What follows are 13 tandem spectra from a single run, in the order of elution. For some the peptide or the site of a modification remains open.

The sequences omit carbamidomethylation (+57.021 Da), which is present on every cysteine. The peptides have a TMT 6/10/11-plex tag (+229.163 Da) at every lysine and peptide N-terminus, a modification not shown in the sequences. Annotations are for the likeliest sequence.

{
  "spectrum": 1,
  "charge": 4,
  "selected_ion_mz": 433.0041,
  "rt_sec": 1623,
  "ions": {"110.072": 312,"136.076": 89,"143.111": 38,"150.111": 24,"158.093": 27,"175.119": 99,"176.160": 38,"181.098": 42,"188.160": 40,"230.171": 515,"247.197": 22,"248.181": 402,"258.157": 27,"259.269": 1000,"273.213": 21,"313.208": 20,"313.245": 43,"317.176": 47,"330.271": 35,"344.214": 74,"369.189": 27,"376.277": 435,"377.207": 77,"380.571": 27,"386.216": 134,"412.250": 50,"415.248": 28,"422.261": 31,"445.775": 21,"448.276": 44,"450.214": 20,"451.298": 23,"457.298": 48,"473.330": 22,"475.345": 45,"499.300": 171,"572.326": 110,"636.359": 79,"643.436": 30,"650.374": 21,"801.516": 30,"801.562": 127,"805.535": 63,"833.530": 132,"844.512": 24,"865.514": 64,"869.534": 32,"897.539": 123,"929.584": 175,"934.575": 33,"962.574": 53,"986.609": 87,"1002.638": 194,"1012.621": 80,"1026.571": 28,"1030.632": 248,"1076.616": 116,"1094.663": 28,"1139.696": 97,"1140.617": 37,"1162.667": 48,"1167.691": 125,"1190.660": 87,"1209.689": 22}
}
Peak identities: 136.076 (immonium Y) | 230.171 (tag ion) | 376.277 (y1) | 377.207 (b1) | 475.345 (y2) | 833.530 (b3-CH4SO) | 869.534 (a3) | 962.574 (b4-CH4SO) | 1026.571 (b4) | 1076.616 (b5-CH4SO) | 1140.617 (b5) | 1190.660 (b6-CH4SO)
Best hit: M[+15.9949]YKENNVK (prob. 90%)
Modifications: oxidation on M1 | Elemental formula: C68[13C]12H132N15[15N]3O21S | Explained intensity: 26% | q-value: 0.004 | Organism: Bacillus subtilis | Stretches of unproven order: Y2-E4

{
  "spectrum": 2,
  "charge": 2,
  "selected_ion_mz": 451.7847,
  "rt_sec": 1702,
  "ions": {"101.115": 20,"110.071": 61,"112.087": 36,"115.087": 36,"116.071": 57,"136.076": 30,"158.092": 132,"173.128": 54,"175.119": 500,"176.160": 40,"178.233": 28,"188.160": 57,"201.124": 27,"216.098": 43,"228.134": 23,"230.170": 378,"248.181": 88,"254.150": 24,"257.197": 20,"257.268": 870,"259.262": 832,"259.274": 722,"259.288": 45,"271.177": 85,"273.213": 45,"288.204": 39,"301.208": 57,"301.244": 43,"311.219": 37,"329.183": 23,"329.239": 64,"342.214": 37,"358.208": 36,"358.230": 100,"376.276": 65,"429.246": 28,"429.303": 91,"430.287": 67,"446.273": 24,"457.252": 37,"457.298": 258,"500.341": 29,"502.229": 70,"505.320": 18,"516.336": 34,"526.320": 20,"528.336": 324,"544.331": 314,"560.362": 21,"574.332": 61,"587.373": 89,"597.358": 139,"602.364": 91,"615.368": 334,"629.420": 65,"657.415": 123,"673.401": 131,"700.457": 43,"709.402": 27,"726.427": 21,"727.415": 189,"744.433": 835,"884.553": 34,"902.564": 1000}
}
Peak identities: 112.087 (immonium R-NH3) | 158.092 (y1-NH3) | 175.119 (y1) | 228.134 (int GVA) | 230.170 (tag ion) | 271.177 (y2-NH3) | 273.213 (a1) | 288.204 (y2) | 301.208 (b1) | 358.208 (y3-NH3) | 358.230 (b2) | 429.246 (y4-NH3) | 429.303 (a3) | 446.273 (y4) | 457.298 (b3) | 500.341 (a4) | 528.336 (b4) | 587.373 (a5) | 597.358 (b5-H2O) | 602.364 (y6) | 615.368 (b5) | 902.564 (p)
Best hit: AGVASLR (prob. 90%)
Modifications: only the fixed ones | Elemental formula: C36[13C]4H72N11[15N]O11 | Explained intensity: 41% | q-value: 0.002 | Organism: Bacillus subtilis | Stretches of unproven order: none

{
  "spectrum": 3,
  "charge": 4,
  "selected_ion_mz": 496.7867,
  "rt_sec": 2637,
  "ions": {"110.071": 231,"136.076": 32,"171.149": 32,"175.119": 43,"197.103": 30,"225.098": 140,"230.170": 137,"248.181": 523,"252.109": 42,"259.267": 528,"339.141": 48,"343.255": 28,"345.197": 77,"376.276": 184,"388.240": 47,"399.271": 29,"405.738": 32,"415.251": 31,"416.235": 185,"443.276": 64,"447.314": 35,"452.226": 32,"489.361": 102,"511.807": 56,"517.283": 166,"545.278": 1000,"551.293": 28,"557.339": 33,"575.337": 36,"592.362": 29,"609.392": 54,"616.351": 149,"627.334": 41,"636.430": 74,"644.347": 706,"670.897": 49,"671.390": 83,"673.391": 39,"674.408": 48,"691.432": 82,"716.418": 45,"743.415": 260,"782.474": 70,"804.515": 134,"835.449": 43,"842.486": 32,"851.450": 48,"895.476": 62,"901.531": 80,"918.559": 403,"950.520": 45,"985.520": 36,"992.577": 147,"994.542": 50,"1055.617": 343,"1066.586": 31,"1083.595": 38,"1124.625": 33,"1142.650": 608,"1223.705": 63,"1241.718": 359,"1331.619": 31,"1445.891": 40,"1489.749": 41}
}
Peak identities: -
Best hit: unassigned

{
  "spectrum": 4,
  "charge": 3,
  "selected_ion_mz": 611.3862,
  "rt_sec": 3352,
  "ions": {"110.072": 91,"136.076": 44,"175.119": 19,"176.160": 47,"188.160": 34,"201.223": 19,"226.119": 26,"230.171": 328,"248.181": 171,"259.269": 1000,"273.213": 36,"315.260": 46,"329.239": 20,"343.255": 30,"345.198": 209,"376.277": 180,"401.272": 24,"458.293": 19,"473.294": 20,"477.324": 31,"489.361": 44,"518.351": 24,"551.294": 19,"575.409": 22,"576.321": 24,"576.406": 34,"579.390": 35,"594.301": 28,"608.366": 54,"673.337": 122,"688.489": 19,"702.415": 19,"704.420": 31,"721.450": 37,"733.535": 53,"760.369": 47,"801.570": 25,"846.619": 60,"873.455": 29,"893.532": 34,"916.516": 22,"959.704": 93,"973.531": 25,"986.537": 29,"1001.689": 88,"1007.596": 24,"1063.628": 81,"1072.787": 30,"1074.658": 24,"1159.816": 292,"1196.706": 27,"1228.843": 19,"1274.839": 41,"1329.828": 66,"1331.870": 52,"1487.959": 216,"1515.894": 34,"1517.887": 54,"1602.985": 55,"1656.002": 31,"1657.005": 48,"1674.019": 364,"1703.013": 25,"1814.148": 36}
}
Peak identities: 230.171 (tag ion) | 345.198 (b1) | 376.277 (y1) | 579.390 (y6-NH3++) | 733.535 (y2) | 846.619 (y3) | 873.455 (b6) | 959.704 (y4) | 986.537 (b7) | 1487.959 (y9)
Best hit: DVVDNTLIKK (prob. 75%)

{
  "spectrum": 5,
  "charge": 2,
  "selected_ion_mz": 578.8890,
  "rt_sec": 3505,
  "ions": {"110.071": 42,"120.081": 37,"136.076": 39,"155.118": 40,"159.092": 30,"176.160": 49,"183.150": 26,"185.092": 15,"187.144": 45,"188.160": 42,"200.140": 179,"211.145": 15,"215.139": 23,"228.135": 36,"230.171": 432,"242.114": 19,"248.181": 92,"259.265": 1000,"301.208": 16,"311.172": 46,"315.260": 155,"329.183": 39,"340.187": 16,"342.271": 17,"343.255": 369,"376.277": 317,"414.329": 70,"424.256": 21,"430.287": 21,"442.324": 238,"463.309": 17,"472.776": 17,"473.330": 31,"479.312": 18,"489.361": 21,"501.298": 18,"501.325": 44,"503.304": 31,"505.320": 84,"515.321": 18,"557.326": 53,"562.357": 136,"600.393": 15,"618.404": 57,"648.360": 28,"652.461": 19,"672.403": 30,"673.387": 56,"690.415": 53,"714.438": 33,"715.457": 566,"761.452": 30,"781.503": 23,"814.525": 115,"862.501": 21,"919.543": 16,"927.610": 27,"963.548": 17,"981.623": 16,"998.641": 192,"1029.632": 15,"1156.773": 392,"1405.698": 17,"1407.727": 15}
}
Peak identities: -
Best hit: unknown

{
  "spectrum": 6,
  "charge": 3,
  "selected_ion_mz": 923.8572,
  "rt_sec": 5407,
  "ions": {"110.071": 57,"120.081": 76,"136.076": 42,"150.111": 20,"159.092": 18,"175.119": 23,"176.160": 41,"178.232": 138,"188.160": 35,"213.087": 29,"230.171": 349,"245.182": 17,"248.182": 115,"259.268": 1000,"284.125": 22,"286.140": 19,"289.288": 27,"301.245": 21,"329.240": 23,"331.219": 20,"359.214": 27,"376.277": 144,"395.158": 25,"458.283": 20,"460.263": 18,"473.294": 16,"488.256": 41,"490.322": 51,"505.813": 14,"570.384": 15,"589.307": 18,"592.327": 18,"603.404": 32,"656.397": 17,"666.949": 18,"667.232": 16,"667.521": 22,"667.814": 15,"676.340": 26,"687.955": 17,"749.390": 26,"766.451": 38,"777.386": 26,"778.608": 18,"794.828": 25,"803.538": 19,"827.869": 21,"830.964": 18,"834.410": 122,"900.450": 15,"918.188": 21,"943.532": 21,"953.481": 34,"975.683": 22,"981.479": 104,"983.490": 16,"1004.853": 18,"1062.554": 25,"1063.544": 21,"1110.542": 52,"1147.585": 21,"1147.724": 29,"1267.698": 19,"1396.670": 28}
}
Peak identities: -
Best hit: unknown

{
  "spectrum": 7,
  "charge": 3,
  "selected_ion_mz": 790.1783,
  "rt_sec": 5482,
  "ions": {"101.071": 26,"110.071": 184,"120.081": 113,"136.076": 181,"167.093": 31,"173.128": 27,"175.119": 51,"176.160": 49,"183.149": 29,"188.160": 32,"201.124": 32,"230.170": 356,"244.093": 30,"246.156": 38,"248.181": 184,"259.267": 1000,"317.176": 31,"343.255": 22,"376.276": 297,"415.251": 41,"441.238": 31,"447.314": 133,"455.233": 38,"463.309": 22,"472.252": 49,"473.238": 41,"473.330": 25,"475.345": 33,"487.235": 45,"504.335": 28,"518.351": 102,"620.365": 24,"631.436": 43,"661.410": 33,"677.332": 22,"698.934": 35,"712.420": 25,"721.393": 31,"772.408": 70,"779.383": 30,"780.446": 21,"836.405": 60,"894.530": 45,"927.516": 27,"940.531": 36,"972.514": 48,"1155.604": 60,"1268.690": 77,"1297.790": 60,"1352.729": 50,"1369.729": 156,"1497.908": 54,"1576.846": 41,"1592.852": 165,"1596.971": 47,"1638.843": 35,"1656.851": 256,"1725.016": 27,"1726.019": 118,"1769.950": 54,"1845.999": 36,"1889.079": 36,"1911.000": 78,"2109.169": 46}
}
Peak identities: -
Best hit: no peptide assigned

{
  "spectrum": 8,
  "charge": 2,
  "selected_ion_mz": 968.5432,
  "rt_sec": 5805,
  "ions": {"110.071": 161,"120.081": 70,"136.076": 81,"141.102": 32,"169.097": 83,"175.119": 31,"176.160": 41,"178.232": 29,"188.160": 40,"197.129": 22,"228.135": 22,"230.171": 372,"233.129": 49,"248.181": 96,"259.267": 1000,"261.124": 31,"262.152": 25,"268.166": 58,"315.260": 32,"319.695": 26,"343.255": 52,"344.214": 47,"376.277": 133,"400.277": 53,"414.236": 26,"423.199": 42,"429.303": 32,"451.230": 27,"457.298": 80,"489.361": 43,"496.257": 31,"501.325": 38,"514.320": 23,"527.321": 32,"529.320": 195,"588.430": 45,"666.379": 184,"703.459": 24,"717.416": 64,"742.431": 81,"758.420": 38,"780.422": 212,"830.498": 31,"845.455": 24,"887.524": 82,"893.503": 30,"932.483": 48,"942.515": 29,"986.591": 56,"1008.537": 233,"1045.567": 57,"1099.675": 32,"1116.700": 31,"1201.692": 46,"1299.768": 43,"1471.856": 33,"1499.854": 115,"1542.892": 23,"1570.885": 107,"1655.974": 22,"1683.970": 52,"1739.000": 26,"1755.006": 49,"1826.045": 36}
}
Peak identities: -
Best hit: no reliable match

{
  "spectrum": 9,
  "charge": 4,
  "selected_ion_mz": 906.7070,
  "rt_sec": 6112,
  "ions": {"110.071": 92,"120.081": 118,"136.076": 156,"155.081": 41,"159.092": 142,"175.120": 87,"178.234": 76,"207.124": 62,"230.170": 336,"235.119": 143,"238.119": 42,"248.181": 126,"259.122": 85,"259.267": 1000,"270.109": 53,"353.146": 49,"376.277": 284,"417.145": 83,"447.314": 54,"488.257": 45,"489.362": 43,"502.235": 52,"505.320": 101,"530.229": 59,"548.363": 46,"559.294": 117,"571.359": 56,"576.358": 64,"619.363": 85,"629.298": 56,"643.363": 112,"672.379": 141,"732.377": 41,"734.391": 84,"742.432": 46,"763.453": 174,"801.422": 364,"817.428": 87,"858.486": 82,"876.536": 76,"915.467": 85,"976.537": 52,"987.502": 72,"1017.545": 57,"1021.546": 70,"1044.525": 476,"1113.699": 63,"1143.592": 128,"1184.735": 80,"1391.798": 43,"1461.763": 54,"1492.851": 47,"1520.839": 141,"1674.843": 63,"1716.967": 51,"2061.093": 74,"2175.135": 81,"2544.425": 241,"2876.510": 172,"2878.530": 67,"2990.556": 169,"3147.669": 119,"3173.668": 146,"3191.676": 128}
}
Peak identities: 110.071 (immonium H) | 120.081 (immonium F) | 159.092 (immonium W) | 230.170 (tag ion) | 270.109 (int PGD) | 376.277 (y1) | 488.257 (b2) | 505.320 (y2) | 559.294 (b3) | 619.363 (y3) | 672.379 (b4) | 801.422 (b5) | 987.502 (b6) | 1044.525 (b7) | 1143.592 (b8)
Best hit: EEALEWGVFPGDMIVPHFEFTVMNNEK (prob. 90%)
Modifications: only the fixed ones | Elemental formula: C161[13C]8H249N35[15N]2O47S2 | Explained intensity: 33% | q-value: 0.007 | Organism: Bacillus subtilis | Stretches of unproven order: E1-E2, F9-N24

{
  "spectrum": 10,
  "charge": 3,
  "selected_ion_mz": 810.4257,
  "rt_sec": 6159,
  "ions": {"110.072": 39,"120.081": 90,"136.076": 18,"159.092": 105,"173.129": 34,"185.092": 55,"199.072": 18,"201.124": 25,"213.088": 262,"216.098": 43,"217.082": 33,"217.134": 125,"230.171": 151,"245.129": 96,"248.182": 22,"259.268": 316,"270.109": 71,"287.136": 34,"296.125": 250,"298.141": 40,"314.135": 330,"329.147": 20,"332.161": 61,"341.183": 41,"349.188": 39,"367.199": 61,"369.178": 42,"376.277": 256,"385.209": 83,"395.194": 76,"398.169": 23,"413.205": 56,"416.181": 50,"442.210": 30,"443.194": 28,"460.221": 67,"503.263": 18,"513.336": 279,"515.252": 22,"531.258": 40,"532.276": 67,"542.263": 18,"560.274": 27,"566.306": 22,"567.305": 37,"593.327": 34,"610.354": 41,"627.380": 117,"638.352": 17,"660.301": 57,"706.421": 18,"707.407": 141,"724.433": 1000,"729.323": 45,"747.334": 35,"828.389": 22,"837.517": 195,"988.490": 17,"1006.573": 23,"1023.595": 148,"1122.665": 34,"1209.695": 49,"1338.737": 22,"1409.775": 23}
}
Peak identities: -
Best hit: no peptide assigned

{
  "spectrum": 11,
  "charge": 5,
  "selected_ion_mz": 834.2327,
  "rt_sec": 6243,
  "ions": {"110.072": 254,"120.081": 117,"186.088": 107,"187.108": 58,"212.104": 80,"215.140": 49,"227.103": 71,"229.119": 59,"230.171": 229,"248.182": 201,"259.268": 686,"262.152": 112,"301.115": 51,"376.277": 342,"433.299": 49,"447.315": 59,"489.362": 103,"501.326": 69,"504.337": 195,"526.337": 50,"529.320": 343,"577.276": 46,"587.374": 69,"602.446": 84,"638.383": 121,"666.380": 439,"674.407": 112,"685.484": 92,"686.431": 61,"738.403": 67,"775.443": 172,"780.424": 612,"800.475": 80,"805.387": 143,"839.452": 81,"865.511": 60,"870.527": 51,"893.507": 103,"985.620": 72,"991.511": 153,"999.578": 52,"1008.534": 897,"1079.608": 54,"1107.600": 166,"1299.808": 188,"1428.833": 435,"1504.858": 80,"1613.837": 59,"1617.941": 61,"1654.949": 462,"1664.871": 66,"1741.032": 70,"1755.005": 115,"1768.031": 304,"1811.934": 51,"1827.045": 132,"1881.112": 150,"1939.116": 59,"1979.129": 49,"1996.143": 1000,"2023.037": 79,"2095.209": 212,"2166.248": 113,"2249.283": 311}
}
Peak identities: -
Best hit: not identified
Some peaks fit a peptide that may have been co-isolated: TIIENAAKEPEIIDVATLLTSM[+15.9949]GAK (4+, m/z 833.73): 376.277 (y1) | 447.315 (y2) | 504.337 (y3) | 686.431 (b4) | 738.403 (y5) | 800.475 (b5) | 839.452 (y6) | 1299.808 (b8) | 1654.949 (b11) | 1768.031 (b12) | 1881.112 (b13) | 1996.143 (b14) | 2095.209 (b15) | 2166.248 (b16)

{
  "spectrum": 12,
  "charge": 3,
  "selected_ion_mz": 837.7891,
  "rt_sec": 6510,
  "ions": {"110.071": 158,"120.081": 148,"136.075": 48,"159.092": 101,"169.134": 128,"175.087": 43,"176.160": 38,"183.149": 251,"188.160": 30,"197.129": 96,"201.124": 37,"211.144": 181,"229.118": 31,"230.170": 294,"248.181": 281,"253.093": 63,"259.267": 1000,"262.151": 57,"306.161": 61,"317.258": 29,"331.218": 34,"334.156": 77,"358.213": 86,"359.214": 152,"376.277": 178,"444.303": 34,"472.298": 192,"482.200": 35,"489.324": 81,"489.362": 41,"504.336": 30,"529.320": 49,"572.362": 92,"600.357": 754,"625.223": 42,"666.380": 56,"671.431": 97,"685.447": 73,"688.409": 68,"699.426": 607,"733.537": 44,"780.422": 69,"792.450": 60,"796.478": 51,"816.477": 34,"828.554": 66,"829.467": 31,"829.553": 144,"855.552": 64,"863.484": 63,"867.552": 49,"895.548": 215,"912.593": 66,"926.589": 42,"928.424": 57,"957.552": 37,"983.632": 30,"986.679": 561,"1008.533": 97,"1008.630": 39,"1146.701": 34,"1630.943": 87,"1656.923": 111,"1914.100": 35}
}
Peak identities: -
Best hit: not identified

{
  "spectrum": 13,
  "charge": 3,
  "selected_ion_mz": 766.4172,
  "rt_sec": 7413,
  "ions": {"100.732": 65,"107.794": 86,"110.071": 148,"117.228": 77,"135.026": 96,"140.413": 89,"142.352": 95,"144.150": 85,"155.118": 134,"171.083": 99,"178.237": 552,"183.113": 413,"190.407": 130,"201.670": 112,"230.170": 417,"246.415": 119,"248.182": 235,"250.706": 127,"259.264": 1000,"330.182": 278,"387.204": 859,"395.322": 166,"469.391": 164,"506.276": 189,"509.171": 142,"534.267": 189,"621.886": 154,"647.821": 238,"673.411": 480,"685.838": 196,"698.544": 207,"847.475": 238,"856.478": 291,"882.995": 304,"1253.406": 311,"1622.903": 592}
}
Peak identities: -
Best hit: no confident match

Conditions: Organism of origin: Bacillus subtilis PY79. Conditions of this sample: strain: PY79; material: mature spores; extract: high pH reversed-phase peptide fraction; fraction: 5. Digestion: trypsin. The instrument in this experiment was Orbitrap Fusion.